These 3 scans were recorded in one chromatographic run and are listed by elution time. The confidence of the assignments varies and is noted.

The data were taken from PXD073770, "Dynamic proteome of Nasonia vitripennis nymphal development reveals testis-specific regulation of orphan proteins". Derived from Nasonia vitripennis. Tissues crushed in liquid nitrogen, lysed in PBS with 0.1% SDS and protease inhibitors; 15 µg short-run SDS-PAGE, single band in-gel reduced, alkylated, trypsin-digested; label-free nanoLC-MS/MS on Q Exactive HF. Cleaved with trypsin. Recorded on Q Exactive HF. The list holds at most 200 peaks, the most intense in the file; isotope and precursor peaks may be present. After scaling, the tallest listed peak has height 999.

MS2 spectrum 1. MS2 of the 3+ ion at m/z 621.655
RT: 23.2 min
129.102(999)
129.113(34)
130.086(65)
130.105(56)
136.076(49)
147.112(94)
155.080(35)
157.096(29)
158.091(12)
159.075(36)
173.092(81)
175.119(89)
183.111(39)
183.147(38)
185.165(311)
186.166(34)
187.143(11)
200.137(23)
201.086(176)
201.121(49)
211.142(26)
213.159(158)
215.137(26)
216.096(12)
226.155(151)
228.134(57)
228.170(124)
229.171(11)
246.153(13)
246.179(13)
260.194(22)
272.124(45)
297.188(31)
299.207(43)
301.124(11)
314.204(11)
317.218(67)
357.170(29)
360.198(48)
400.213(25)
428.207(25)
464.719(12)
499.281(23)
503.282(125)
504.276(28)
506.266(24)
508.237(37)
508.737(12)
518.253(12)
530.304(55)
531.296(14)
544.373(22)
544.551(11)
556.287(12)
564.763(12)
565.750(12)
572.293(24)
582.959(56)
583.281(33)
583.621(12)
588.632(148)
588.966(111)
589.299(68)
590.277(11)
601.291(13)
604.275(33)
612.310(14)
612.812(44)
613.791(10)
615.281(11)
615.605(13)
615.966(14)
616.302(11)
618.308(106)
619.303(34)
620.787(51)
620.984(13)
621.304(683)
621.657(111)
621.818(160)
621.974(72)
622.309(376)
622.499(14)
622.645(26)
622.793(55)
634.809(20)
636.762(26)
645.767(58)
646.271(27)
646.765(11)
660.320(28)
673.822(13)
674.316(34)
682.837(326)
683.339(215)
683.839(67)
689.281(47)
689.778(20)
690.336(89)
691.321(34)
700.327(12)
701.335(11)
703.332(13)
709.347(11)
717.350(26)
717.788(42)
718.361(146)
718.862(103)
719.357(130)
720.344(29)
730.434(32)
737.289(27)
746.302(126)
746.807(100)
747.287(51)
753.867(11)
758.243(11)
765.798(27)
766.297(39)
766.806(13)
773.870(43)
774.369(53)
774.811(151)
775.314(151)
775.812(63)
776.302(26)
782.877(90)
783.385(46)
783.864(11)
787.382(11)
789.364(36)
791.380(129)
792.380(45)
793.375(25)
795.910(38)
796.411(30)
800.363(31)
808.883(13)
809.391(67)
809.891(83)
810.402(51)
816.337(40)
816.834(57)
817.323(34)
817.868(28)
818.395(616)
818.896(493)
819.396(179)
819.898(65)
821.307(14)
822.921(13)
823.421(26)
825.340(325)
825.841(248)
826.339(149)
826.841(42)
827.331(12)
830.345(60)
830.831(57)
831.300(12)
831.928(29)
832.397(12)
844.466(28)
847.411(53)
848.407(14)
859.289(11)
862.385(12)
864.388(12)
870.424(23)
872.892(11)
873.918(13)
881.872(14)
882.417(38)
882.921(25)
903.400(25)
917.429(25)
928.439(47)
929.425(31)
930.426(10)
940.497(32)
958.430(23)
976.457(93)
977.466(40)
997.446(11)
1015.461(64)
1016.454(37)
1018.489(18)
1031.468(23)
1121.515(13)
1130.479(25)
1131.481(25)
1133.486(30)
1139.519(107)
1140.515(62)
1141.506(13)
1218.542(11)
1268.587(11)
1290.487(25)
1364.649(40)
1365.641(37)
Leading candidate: VKAEAPKYEQTN(deam)GEGLK 0.99
Labelled peaks: 129.102 (y1-18), 130.086 (y1-17), 130.105 (y1-18 iso1), 136.076 (immonium Y), 147.112 (y1), 211.142 (b2-17), 228.170 (b2), 229.171 (b2 iso1), 260.194 (y2), 272.124 (internal AEA), 299.207 (b3), 317.218 (y3), 499.281 (b5), 503.282 (y5), 588.632 (y16^3), 588.966 (y16^3 iso1), 589.299 (y16^3 iso2), 618.308 (y6), 621.657 (precursor^3), 682.837 (y12^2), 683.339 (y12^2 iso1), 683.839 (y12^2 iso2), 709.347 (b13^2), 718.361 (y13^2), 718.862 (y13^2 iso1), 719.357 (y13^2 iso2), 773.870 (b14^2), 774.369 (y14-17^2), 782.877 (y14^2), 783.385 (y14^2 iso1), 809.391 (y15-18^2), 809.891 (y15-18^2 iso1), 818.395 (y15^2), 818.896 (y15^2 iso1), 819.396 (y15^2 iso2), 819.898 (y15^2 iso3), 847.411 (y8), 848.407 (y8 iso1), 976.457 (y9), 977.466 (y9 iso1), 1121.515 (y10-18), 1139.519 (y10), 1140.515 (y10 iso1)

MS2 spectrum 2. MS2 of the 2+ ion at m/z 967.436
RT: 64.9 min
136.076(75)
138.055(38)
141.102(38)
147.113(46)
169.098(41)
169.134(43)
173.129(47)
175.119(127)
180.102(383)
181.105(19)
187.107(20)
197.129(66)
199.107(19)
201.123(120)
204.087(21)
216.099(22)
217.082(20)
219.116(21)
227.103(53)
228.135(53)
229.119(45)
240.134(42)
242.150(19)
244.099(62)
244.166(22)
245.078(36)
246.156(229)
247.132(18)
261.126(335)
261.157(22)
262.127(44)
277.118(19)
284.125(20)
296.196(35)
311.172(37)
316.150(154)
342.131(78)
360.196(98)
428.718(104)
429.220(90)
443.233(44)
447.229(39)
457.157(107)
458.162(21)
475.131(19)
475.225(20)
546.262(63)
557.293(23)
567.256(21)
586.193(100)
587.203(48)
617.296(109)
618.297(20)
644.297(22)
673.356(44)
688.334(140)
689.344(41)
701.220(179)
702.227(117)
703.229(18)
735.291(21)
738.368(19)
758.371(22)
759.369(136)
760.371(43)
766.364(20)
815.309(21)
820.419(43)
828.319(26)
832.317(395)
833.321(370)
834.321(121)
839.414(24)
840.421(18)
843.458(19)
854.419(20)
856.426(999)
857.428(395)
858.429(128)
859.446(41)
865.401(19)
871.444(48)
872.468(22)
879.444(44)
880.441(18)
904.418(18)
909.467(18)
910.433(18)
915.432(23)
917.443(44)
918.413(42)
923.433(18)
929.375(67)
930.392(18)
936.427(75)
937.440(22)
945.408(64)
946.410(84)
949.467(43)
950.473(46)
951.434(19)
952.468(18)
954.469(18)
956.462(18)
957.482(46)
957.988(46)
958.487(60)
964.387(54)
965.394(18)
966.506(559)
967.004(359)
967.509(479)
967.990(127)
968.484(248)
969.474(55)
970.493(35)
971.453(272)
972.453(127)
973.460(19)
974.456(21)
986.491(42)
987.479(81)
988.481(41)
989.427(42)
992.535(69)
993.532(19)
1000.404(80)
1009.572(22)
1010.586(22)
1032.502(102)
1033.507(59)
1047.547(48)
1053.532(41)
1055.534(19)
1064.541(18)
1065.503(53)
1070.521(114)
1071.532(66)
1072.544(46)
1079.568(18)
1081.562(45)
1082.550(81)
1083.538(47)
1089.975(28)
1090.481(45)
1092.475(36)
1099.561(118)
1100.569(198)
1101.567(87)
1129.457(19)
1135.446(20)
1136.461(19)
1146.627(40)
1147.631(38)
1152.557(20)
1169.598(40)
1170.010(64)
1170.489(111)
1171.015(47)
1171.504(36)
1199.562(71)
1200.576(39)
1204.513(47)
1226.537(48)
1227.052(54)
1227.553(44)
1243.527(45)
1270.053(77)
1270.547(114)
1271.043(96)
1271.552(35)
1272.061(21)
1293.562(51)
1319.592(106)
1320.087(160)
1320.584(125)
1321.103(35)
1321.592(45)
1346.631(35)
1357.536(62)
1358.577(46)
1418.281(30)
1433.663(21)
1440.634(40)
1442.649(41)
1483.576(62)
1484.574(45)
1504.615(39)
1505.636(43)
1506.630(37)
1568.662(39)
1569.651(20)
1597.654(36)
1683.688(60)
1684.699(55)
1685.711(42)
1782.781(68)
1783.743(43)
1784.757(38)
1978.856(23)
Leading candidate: SLDLFNNEATNM(ox)DNYR selected as M+1 0.65
Labelled peaks: 136.076 (immonium Y), 173.129 (a2), 175.119 (y1), 201.123 (b2), 316.150 (b3), 567.256 (y4), 828.319 (y6), 915.432 (b8-18), 929.375 (y7), 1000.404 (y8), 1129.457 (y9), 1357.536 (y11), 1504.615 (y12)

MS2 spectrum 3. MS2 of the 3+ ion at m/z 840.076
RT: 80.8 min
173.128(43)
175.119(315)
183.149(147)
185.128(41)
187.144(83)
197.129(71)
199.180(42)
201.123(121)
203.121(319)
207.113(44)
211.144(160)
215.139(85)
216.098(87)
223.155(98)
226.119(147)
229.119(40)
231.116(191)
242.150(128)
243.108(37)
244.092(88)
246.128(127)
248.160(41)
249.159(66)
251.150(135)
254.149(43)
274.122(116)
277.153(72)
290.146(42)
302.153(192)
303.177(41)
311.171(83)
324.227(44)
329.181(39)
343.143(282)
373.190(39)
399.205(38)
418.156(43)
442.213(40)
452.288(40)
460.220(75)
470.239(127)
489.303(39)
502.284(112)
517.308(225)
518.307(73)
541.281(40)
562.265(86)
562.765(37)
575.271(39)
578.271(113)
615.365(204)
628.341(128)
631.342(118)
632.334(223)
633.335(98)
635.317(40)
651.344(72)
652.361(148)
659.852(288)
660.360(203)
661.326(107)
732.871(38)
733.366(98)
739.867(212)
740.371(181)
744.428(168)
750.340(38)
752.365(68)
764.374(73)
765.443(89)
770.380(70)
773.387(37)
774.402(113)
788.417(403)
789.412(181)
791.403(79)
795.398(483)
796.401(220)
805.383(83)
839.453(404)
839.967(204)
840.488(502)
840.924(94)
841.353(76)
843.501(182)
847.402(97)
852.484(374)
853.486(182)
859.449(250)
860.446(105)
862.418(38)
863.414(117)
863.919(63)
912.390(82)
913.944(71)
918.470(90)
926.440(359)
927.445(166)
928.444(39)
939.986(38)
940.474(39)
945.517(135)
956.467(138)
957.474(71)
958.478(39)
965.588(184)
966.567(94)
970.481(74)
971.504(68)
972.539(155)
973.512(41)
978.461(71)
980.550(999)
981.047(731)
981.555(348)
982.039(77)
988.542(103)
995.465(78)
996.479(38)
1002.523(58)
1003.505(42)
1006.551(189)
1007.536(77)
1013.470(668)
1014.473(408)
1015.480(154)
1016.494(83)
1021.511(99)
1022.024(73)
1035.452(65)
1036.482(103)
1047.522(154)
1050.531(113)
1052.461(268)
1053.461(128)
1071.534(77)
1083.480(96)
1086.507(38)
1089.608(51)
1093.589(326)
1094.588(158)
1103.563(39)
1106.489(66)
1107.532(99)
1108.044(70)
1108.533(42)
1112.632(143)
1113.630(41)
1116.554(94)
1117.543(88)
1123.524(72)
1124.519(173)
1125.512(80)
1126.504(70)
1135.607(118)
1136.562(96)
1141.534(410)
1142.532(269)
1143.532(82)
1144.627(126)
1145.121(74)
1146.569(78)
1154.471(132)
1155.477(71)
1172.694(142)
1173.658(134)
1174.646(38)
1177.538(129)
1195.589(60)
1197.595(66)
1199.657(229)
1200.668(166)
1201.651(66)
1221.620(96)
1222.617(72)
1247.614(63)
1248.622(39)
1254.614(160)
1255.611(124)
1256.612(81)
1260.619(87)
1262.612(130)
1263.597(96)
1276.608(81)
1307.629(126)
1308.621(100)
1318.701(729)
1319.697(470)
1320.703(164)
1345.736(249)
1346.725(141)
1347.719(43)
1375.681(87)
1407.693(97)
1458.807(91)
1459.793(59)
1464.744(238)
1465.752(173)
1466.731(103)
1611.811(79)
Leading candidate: SSQDSSANKFPLLQSMYDTIQR selected as M+2 0.99
Labelled peaks: 175.119 (y1), 303.177 (y2), 311.171 (internal LQS-18), 324.227 (internal PLL), 329.181 (internal LQS), 418.156 (b4), 452.288 (internal PLLQ), 460.220 (internal LQSM), 517.308 (y4), 518.307 (y4 iso1), 562.265 (y9-18^2), 562.765 (y9-18^2 iso1), 632.334 (y5), 633.335 (y5 iso1), 732.871 (y12^2), 795.398 (y6), 796.401 (y6 iso1), 918.470 (y15-18^2), 926.440 (y7), 927.445 (y7 iso1), 928.444 (y7 iso2), 995.465 (y8-18), 1013.470 (y8), 1014.473 (y8 iso1), 1015.480 (y8 iso2), 1052.461 (b10), 1053.461 (b10 iso1), 1107.532 (b20^2), 1123.524 (y9-18), 1124.519 (y9-18 iso1), 1141.534 (y9), 1142.532 (y9 iso1), 1143.532 (y9 iso2), 1254.614 (y10), 1255.611 (y10 iso1), 1256.612 (y10 iso2), 1375.681 (b13), 1464.744 (y12), 1465.752 (y12 iso1), 1611.811 (y13)